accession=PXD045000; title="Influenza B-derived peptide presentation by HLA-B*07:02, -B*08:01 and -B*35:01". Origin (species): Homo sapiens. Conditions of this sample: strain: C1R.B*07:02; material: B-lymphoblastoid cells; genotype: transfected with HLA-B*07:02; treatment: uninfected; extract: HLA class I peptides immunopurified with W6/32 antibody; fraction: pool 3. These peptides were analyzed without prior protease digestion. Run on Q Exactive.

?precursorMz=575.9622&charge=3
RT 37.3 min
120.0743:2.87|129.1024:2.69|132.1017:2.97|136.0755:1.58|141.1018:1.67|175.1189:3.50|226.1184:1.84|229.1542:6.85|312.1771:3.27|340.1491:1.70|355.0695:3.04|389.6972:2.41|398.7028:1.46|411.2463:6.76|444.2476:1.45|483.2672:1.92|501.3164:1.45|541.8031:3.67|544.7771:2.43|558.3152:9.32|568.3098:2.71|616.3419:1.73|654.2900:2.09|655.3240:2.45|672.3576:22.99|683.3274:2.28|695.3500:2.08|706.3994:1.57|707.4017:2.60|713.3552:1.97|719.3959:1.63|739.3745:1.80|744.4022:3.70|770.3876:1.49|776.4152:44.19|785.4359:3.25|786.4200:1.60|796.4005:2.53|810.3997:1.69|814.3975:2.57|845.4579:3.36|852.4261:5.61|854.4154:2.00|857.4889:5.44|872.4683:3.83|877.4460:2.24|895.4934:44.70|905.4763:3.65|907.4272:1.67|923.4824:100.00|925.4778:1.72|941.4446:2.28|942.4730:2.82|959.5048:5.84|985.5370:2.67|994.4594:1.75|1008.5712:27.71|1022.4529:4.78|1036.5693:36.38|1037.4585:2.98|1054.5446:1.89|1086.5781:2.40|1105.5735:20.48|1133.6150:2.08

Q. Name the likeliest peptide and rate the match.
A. ASGM(ox)KYLSSLNFVHR
Confidence: firm, 99%

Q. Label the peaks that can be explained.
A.
ion	m/z
immonium Y	136.0755
y1	175.1189
y2	312.1771
y3	411.2463
y4	558.3152
b6	654.2900
y5-NH3	655.3240
y5	672.3576
y6	785.4359
b8	854.4154
y7	872.4683
b9-CH4SO	877.4460
b9	941.4446
y8-NH3	942.4730
y8	959.5048